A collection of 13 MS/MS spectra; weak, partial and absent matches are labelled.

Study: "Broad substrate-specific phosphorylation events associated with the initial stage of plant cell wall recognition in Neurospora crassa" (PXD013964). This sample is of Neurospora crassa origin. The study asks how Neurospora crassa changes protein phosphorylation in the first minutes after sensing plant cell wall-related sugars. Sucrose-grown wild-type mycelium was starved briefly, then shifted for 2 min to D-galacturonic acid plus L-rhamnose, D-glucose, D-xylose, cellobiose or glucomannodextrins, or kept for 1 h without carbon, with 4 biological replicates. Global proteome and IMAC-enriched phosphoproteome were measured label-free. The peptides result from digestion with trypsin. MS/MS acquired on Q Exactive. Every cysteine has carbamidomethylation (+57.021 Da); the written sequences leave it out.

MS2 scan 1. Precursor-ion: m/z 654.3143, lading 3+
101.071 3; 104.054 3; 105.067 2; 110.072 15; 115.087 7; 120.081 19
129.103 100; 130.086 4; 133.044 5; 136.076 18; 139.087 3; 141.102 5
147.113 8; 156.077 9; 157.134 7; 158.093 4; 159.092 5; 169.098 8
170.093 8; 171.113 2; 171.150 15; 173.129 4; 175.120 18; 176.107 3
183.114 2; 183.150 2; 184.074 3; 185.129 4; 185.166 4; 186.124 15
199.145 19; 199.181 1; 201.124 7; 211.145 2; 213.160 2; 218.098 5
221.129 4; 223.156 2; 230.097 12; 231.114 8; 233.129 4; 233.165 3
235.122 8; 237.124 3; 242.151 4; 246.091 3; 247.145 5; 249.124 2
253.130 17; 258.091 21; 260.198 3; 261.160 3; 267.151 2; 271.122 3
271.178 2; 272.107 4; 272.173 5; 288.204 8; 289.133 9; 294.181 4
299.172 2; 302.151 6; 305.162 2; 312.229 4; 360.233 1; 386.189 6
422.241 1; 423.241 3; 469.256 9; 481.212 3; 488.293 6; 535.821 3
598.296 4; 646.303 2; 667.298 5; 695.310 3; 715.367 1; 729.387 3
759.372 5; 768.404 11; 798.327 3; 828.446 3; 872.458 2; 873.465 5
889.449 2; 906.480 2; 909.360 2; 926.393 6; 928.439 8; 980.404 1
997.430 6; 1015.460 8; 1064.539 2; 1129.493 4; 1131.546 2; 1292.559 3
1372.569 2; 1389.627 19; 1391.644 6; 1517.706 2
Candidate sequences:
1. GKPCKPYNSCLGEFFR selected as M+1 (99%)
What each peak is: 175.12 (y1), 469.26 (y3), 598.30 (y4), 768.40 (y6), 928.44 (y7), 1015.46 (y8), 1129.49 (y9), 1292.56 (y10), 1389.63 (y11), 695.31 (y11++), 1517.71 (y12), 759.37 (y12++), 186.12 (b2), 158.09 (y1-NH3), 305.16 (y2-NH3), 169.10 (b2-NH3), 386.19 (int(KPC)), 481.21 (int(GEFF)), 646.30 (int(PCKPY)), 120.08 (immonium F), 133.04 (immonium C(cam)), 136.08 (immonium Y)

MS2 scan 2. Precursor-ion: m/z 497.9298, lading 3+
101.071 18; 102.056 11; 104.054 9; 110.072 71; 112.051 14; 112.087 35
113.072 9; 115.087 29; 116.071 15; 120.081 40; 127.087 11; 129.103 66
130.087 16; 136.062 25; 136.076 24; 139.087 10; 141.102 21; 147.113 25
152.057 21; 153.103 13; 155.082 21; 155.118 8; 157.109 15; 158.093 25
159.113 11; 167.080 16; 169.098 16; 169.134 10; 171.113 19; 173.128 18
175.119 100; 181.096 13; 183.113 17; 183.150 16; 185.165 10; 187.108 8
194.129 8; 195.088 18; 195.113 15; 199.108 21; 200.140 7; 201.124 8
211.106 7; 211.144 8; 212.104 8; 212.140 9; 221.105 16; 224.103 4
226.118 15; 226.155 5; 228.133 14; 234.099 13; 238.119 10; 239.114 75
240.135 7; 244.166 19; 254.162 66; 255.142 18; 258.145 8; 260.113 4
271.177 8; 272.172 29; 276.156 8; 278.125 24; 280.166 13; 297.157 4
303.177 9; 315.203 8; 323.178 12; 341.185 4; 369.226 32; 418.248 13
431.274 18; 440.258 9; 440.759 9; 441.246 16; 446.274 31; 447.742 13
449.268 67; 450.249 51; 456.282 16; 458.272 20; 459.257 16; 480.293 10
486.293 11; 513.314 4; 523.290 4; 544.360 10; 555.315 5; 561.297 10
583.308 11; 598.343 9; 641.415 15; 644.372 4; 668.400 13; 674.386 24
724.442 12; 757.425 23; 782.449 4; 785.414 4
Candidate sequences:
1. TPGVSVQT[Phospho]PLAGRK selected as M+1 (75%)
2. TPGVS[Phospho]VQTPLAGRK selected as M+1 (5%)
What each peak is under the best match: 147.11 (y1), 431.27 (y4), 544.36 (y5), 641.42 (y6), 199.11 (b2), 129.10 (y1-H2O), 130.09 (y1-NH3), 724.44 (y7-H3PO4), 181.10 (b2-H2O), 238.12 (b3-H2O), 523.29 (b6-H2O), 171.11 (a2), 228.13 (a3), 101.07 (immonium Q), 112.09 (immonium R-NH3)

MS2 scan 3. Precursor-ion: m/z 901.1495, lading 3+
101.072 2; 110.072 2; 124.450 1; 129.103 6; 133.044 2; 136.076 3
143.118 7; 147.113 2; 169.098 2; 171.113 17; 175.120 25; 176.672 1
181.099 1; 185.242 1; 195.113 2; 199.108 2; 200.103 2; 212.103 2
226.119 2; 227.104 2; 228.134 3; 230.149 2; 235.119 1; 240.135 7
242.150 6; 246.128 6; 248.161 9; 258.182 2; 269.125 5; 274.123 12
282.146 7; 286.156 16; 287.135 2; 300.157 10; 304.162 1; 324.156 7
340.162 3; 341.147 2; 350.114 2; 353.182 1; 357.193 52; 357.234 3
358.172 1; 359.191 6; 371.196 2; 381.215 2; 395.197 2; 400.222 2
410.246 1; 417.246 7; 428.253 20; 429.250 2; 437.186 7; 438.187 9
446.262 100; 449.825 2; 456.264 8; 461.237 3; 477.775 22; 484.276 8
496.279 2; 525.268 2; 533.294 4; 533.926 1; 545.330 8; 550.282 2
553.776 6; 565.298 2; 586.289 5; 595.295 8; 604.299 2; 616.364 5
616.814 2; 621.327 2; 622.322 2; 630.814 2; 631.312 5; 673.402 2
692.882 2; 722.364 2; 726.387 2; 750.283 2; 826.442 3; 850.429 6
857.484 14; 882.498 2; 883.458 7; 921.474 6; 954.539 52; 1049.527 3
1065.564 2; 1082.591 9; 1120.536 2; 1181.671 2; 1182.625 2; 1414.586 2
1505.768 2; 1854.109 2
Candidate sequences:
1. VAAPPEPSLTQAQGTAVQPPSTTARPK selected as M+1 (85%)
What each peak is: 147.11 (y1), 673.40 (y6), 857.48 (y8), 429.25 (y8++), 954.54 (y9), 477.78 (y9++), 1082.59 (y10), 1181.67 (y11), 171.11 (b2), 242.15 (b3), 565.30 (b6), 129.10 (y1-H2O), 1065.56 (y10-NH3), 533.29 (y10-NH3++), 143.12 (a2), 240.14 (int(AAP)), 269.13 (int(QGT-H2O)), 282.15 (int(PPS)), 287.14 (int(QGT)), 324.16 (int(PPE)), 358.17 (int(AQGT)), 400.22 (int(TAVQ)), 621.33 (int(PPEPSL)), 101.07 (immonium Q)

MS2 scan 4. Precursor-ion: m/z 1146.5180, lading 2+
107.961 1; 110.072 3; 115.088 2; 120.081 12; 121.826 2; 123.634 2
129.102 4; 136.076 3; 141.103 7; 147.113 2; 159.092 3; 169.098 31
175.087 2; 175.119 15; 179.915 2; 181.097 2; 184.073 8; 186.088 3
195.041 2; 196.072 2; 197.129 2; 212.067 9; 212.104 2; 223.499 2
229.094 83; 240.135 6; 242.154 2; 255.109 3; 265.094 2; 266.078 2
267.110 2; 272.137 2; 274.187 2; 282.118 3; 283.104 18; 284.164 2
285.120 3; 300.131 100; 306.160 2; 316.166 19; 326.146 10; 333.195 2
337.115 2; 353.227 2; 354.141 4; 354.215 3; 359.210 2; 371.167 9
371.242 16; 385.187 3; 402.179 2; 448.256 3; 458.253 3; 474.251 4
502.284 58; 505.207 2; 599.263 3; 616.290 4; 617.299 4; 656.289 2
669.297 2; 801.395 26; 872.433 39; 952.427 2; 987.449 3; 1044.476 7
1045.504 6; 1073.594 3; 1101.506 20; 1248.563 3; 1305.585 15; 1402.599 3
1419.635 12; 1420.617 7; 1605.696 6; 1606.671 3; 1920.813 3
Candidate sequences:
1. NNAAPAFWNGFGGDAPSDMPVR selected as M+1 (98%)
What each peak is: 175.12 (y1), 274.19 (y2), 371.24 (y3), 502.28 (y4), 617.30 (y5), 801.40 (y7), 872.43 (y8), 987.45 (y9), 1044.48 (y10), 1101.51 (y11), 1248.56 (y12), 1305.59 (y13), 1605.70 (y15), 229.09 (b2), 300.13 (b3), 371.17 (b4), 1419.64 (b14), 1920.81 (b19), 353.23 (y3-H2O), 354.22 (y3-NH3), 952.43 (y18-NH3++), 212.07 (b2-NH3), 282.12 (b3-H2O), 283.10 (b3-NH3), 354.14 (b4-NH3), 669.30 (b7-NH3), 1402.60 (b14-NH3), 272.14 (a3), 141.10 (int(AP-CO)), 169.10 (int(AP)), 186.09 (int(NA)), 197.13 (int(PV)), 240.14 (int(AAP)), 316.17 (int(PAF)), 616.29 (int(PAFWN)), 120.08 (immonium F), 159.09 (immonium W)

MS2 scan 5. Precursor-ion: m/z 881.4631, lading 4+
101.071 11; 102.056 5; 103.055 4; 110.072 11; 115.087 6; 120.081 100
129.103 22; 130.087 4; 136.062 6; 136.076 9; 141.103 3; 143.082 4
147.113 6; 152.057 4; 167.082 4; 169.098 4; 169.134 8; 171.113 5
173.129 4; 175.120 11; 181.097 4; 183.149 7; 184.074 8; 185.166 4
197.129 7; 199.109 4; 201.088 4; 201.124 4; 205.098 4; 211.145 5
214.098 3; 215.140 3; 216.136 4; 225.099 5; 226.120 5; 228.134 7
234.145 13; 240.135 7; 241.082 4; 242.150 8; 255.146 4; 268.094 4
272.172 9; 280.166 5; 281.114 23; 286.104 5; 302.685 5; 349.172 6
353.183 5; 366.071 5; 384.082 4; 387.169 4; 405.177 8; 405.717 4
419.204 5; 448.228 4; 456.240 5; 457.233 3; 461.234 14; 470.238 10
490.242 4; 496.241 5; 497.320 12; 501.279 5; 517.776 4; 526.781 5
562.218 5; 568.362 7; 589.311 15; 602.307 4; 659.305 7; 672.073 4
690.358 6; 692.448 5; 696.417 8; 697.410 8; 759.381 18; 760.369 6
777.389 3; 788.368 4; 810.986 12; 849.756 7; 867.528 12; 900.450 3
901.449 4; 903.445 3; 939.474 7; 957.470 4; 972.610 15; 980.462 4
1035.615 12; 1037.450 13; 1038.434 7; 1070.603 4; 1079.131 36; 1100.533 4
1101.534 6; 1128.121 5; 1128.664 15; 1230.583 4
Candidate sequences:
1. RFDAVTS[Phospho]PTLVSGS[Phospho]PLITSRPVTVAIQAPKPR selected as M+1 (75%)
2. RFDAVTSPT[Phospho]LVSGS[Phospho]PLITSRPVTVAIQAPKPR selected as M+1 (20%)
What each peak is under the best match: 175.12 (y1), 272.17 (y2), 497.32 (y4), 568.36 (y5), 696.42 (y6), 810.99 (y15++), 867.53 (y16++), 1128.12 (y21++), 419.20 (b3), 490.24 (b4), 589.31 (b5), 690.36 (b6), 255.15 (y2-NH3), 1035.62 (y20-H3PO4++), 1079.13 (y21-H3PO4++), 1128.66 (y22-H3PO4++), 759.38 (b7-H3PO4), 957.47 (b9-H3PO4), 1037.45 (b9-H2O), 1038.43 (b9-NH3), 141.10 (int(AP-CO)), 169.10 (int(AP)), 169.13 (int(PV-CO)), 171.11 (int(AV)), 173.13 (int(VT-CO)), 181.10 (int(PT-H2O)), 183.15 (int(PL-CO)), 197.13 (int(PV)), 199.11 (int(PT)), 201.12 (int(VT)), 211.15 (int(PL)), 215.14 (int(TL)), 242.15 (int(IQ)), 101.07 (immonium Q), 120.08 (immonium F)

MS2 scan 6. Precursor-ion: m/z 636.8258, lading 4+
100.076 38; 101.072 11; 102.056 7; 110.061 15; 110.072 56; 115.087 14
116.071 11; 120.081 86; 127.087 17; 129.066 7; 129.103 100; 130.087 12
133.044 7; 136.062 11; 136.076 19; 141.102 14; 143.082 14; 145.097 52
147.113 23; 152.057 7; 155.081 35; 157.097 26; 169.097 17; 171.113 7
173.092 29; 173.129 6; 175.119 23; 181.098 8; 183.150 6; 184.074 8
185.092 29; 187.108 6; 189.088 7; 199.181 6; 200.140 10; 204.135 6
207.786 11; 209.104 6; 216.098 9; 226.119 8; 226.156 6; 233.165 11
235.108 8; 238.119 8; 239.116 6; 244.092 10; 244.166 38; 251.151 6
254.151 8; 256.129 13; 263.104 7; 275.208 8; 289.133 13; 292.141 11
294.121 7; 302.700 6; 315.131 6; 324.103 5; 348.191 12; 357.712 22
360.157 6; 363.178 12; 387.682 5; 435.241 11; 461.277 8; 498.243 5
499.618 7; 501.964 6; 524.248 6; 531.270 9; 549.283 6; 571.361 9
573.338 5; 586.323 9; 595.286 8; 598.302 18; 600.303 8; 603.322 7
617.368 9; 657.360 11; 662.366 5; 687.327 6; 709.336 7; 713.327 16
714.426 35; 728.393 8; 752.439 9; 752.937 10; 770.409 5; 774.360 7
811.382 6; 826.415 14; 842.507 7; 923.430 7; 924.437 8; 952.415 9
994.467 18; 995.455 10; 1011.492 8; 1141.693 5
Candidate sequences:
1. SPAPGHASS[Phospho]PAPGHASVIKPGVLGSGK selected as M+1 (60%)
2. SPAPGHAS[Phospho]SPAPGHASVIKPGVLGSGK selected as M+1 (30%)
What each peak is under the best match: 147.11 (y1), 204.14 (y2), 348.19 (y4), 461.28 (y5), 617.37 (y7), 714.43 (y8), 357.71 (y8++), 842.51 (y9), 1141.69 (y12), 571.36 (y12++), 752.44 (y16++), 501.96 (y16+++), 185.09 (b2), 256.13 (b3), 129.10 (y1-H2O), 130.09 (y1-NH3), 187.11 (y2-NH3), 238.12 (b3-H2O), 687.33 (b8-H2O), 774.36 (b9-H3PO4), 387.68 (b9-H3PO4++), 157.10 (a2), 226.12 (int(APG)), 254.15 (int(PGV)), 292.14 (int(PGH)), 363.18 (int(APGH)), 531.27 (int(PAPGHA)), 549.28 (int(PGHASV)), 110.07 (immonium H), 752.94 (y16++ M+1)

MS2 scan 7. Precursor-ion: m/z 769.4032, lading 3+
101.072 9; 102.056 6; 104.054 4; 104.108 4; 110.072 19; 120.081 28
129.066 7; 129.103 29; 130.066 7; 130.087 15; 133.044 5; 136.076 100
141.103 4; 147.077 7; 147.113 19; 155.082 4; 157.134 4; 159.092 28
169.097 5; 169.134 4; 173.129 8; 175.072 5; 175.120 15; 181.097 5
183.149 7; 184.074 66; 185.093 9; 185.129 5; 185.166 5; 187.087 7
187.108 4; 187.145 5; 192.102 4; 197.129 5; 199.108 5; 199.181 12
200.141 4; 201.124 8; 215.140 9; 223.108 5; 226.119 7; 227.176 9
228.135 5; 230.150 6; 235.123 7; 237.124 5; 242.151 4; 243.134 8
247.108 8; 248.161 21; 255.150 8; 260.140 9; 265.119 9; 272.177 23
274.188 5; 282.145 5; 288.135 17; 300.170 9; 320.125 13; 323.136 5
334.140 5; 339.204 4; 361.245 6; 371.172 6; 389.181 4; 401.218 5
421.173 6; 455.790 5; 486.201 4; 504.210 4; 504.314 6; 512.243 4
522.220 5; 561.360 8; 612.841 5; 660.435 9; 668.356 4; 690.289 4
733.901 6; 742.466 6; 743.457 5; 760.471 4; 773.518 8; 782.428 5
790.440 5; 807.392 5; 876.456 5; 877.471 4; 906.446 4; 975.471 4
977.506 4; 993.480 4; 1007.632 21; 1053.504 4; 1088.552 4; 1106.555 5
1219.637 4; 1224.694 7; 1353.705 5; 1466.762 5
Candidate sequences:
1. SSYTTWILEGCPHLVSLLTK selected as M+1 (99%)
What each peak is: 147.11 (y1), 248.16 (y2), 361.25 (y3), 561.36 (y5), 660.44 (y6), 773.52 (y7), 455.79 (y8++), 1007.63 (y9), 504.31 (y9++), 1224.69 (y11), 612.84 (y11++), 1353.71 (y12), 733.90 (y13++), 790.44 (y14++), 175.07 (b2), 129.10 (y1-H2O), 130.09 (y1-NH3), 230.15 (y2-H2O), 272.18 (y5-H2O++), 668.36 (y12-H2O++), 320.13 (b3-H2O), 421.17 (b4-H2O), 522.22 (b5-H2O), 147.08 (a2), 371.17 (int(TTW-H2O)), 389.18 (int(TTW)), 401.22 (int(TWI)), 102.06 (immonium E), 110.07 (immonium H), 133.04 (immonium C(cam)), 136.08 (immonium Y), 159.09 (immonium W)

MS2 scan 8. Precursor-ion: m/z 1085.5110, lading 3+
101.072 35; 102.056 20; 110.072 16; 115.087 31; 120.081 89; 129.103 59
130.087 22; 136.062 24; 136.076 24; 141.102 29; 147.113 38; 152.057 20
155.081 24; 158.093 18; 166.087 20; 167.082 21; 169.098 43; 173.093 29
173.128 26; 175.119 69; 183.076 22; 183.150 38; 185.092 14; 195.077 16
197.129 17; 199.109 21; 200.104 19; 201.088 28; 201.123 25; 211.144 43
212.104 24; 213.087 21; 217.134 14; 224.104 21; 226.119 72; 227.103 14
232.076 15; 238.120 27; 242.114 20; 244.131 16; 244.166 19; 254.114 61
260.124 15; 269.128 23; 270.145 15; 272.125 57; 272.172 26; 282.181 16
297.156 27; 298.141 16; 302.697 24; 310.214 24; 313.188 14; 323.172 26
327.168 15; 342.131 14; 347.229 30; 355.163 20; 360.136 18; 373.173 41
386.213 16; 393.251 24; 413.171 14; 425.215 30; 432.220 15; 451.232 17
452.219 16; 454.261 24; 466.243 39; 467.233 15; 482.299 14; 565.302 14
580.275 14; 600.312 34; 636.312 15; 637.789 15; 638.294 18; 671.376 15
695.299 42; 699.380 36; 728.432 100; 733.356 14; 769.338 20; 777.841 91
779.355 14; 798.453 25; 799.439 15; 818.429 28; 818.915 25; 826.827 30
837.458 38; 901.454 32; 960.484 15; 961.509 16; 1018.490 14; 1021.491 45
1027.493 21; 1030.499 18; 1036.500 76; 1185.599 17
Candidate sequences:
1. QTTSTSDENAKLDSPEIPIAPQQEPHS[Phospho]PR selected as M+1 (15%)
2. QTTSTSDENAKLDS[Phospho]PEIPIAPQQEPHSPR selected as M+1 (10%)
3. QTTSTS[Phospho]DENAKLDSPEIPIAPQQEPHSPR selected as M+1 (10%)
4. QTTS[Phospho]TSDENAKLDSPEIPIAPQQEPHSPR selected as M+1 (10%)
What each peak is under the best match: 175.12 (y1), 272.17 (y2), 158.09 (y1-NH3), 212.10 (b2-H2O), 213.09 (b2-NH3), 779.36 (b15-H2O++), 101.07 (a1), 102.06 (immonium E), 110.07 (immonium H)

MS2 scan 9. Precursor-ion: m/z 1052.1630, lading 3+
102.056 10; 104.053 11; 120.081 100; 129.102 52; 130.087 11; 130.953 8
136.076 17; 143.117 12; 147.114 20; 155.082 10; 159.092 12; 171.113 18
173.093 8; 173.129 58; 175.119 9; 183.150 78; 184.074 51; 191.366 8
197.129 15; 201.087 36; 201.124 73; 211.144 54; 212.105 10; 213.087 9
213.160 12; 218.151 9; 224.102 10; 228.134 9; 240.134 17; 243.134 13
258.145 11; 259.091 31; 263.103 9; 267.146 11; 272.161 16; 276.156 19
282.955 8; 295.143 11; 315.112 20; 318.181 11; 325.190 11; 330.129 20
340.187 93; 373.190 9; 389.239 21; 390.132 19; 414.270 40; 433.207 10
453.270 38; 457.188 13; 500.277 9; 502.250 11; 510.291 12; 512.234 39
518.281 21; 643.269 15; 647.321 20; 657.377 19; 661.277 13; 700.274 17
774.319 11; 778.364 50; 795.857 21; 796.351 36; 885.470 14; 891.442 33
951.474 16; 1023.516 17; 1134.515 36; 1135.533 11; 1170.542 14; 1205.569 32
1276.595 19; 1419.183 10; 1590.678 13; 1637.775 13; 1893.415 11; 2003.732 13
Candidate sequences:
1. SLAEEM[Oxidation]PLEIGIFDPGCAANEIMEEIEK selected as M+3 (95%)
What each peak is: 147.11 (y1), 276.16 (y2), 389.24 (y3), 518.28 (y4), 647.32 (y5), 778.36 (y6), 891.44 (y7), 1134.52 (y9), 1205.57 (y10), 1276.60 (y11), 795.86 (y14++), 201.12 (b2), 272.16 (b3), 774.32 (b7), 129.10 (y1-H2O), 130.09 (y1-NH3), 258.15 (y2-H2O), 500.28 (y4-H2O), 512.23 (b5-H2O), 173.13 (a2), 315.11 (int(PGC)), 318.18 (int(GIF)), 330.13 (int(AEE)), 340.19 (int(PLE)), 390.13 (int(MEE)), 433.21 (int(GIFD)), 453.27 (int(PLEI)), 457.19 (int(PGCAA)), 510.29 (int(PLEIG)), 102.06 (immonium E), 104.05 (immonium M), 120.08 (immonium F)

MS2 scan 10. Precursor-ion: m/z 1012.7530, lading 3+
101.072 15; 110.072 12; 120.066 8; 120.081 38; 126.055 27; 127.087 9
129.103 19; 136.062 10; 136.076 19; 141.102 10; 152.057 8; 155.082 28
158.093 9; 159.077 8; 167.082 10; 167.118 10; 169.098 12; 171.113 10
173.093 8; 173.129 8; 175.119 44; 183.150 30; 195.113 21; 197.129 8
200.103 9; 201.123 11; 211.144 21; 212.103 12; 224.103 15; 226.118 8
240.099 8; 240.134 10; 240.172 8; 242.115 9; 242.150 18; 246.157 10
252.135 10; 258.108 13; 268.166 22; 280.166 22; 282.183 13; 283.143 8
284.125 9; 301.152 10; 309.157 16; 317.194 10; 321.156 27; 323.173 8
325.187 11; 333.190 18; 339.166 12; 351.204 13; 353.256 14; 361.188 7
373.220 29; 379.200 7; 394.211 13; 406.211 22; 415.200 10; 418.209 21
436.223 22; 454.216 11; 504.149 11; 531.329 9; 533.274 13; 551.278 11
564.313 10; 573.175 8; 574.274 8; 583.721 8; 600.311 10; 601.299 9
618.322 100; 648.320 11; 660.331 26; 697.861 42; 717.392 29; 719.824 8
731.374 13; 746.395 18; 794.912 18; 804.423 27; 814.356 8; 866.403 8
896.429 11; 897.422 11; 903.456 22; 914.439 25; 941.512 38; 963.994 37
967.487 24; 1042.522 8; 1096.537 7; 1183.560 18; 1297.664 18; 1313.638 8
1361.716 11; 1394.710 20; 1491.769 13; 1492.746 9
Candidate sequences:
1. VRCES[Phospho]EAGS[Phospho]QLQEFASEYSVPSTTGR selected as M+1 (85%)
What each peak is: 175.12 (y1), 333.19 (y3), 618.32 (y6), 717.39 (y7), 804.42 (y8), 967.49 (y9), 1096.54 (y10), 1183.56 (y11), 158.09 (y1-NH3), 252.14 (y5-H2O++), 600.31 (y6-H2O), 601.30 (y6-NH3), 301.15 (y6-NH3++), 120.08 (b2-NH3++), 814.36 (b7-H3PO4), 583.72 (b10-H3PO4++), 240.10 (int(EAG-H2O)), 258.11 (int(EAG)), 101.07 (immonium Q), 136.08 (immonium Y)

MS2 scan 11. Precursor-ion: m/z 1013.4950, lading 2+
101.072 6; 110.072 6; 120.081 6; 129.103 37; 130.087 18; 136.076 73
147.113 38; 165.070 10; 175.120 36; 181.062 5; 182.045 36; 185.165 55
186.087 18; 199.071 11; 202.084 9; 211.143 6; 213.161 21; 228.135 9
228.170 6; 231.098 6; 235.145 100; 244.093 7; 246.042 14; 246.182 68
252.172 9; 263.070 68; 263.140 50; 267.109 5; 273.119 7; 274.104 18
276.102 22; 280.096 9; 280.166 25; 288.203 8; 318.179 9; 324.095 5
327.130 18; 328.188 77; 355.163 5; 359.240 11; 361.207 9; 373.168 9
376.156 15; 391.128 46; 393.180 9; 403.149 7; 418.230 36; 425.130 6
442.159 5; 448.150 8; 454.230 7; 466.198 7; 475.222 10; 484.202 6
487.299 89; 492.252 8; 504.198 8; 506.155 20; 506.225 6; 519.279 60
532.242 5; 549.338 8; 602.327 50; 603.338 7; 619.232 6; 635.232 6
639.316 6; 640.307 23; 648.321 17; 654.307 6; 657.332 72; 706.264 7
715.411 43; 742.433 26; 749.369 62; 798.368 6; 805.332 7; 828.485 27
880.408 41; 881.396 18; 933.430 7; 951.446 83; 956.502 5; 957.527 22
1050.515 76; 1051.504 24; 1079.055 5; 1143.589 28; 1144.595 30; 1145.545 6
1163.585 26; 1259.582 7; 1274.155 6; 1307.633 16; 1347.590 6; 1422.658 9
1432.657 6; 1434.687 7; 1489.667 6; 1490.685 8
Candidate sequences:
1. YVANSGSSDGEEIIDGAALR selected as M+2 (80%)
2. YVAN[Deamidated]SGSSDGEEIIDGAALR selected as M+1 (10%)
What each peak is under the best match: 175.12 (y1), 288.20 (y2), 359.24 (y3), 487.30 (y5), 602.33 (y6), 715.41 (y7), 828.49 (y8), 957.53 (y9), 1143.59 (y11), 263.14 (b2), 1422.66 (b14), 235.15 (a2), 244.09 (int(DGA)), 273.12 (int(ANS)), 136.08 (immonium Y), 1144.60 (y11 M+1)

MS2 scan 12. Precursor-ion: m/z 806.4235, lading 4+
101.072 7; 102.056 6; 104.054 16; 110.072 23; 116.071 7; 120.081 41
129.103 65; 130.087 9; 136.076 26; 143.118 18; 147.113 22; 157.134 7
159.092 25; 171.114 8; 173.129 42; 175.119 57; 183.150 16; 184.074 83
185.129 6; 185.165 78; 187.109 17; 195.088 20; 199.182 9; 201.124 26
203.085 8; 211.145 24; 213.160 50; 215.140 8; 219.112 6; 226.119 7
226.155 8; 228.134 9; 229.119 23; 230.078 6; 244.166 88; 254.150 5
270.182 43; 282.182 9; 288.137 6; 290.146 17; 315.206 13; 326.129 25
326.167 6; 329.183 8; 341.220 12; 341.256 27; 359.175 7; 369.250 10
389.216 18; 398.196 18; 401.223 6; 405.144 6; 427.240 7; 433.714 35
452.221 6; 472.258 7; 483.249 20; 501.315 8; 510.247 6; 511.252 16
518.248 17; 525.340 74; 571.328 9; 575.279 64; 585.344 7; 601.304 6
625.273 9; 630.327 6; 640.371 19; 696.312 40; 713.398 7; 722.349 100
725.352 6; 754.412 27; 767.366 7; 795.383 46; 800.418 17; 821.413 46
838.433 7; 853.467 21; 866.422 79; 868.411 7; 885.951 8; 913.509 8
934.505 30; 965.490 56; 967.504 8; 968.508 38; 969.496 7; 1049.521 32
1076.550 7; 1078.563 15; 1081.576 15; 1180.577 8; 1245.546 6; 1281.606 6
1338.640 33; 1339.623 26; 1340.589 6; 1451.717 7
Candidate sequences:
1. VLGVMALLDEEETDWKVIVIDVNDPLAPK selected as M+1 (90%)
What each peak is: 147.11 (y1), 244.17 (y2), 315.21 (y3), 525.34 (y5), 640.37 (y6), 754.41 (y7), 427.24 (y8++), 968.51 (y9), 213.16 (b2), 270.18 (b3), 369.25 (b4), 571.33 (b6), 129.10 (y1-H2O), 130.09 (y1-NH3), 226.16 (y2-H2O), 185.17 (a2), 341.26 (a4), 282.18 (int(PLA)), 288.14 (int(GVM)), 359.18 (int(GVMA)), 401.22 (int(LGVM)), 102.06 (immonium E), 104.05 (immonium M), 159.09 (immonium W)

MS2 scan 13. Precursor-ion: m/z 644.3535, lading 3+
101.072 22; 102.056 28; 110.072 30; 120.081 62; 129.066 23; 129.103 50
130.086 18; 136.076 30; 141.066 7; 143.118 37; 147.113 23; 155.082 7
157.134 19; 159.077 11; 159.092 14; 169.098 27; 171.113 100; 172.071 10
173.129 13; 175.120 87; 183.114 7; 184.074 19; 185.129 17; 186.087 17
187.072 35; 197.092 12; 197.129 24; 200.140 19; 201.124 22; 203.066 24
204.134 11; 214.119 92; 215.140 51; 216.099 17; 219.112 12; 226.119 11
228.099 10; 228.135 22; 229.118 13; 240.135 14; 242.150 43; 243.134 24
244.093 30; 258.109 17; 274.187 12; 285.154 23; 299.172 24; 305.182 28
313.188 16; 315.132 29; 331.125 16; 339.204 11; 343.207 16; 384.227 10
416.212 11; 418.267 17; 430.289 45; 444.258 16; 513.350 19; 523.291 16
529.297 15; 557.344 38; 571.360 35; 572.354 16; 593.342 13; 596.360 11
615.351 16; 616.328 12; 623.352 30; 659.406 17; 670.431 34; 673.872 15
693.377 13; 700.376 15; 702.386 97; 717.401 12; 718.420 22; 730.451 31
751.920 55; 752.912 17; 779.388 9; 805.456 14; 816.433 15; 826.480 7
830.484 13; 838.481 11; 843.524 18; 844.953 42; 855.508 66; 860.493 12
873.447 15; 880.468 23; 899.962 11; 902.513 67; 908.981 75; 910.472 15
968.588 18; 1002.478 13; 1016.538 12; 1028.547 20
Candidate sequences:
1. IGAGEVGTSISQLATDVRR selected as M+1 (99%)
What each peak is: 175.12 (y1), 430.29 (y3), 717.40 (y6), 830.48 (y7), 523.29 (y9++), 623.35 (y11++), 673.87 (y12++), 702.39 (y13++), 751.92 (y14++), 816.43 (y15++), 844.95 (y16++), 880.47 (y17++), 908.98 (y18++), 171.11 (b2), 242.15 (b3), 299.17 (b4), 700.38 (y6-NH3), 1028.55 (y9-NH3), 693.38 (y13-H2O++), 143.12 (a2), 186.09 (int(GAG)), 258.11 (int(AGE)), 313.19 (int(QLA)), 315.13 (int(GAGE)), 416.21 (int(SISQ)), 101.07 (immonium Q), 102.06 (immonium E)